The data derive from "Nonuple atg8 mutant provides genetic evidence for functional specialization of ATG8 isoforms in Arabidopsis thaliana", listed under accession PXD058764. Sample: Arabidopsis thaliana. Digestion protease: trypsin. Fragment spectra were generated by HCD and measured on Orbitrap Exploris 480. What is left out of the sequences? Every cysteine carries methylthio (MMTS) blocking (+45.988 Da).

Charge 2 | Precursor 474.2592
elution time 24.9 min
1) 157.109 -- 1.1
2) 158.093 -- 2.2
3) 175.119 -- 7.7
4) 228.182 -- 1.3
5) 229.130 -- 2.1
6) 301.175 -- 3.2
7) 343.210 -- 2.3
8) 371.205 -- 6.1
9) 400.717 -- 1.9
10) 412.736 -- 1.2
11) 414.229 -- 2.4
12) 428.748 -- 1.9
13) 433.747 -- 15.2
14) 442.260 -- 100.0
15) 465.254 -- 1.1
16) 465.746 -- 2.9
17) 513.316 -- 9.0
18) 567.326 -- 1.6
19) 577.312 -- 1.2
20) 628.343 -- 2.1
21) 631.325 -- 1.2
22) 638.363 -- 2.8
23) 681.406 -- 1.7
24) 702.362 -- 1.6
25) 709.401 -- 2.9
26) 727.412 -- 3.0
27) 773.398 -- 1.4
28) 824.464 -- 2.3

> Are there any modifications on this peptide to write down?
Yes. Reportable: oxidation on M4.

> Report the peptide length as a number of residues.
It has 8 residues.

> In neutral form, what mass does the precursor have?
Result 946.504 Da; calc: (m/z − 1.00728) × 2.

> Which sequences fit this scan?
- RVDM[Oxidation]IAAR (99%)

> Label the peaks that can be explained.
175.119,y1+
577.312,y5+
371.205,b3+
631.325,b5+
702.362,b6+
773.398,b7+
157.109,y1-H2O+
158.093,y1-NH3+
229.130,y2-NH3+
513.316,y5-CH4SO+
628.343,y6-CH4SO+
727.412,y7-CH4SO+
567.326,b5-CH4SO+
638.363,b6-CH4SO+
709.401,b7-CH4SO+
228.182,a2+
343.210,a3+
442.260,prec-CH4SO++
465.254,prec-H2O++
465.746,prec-NH3++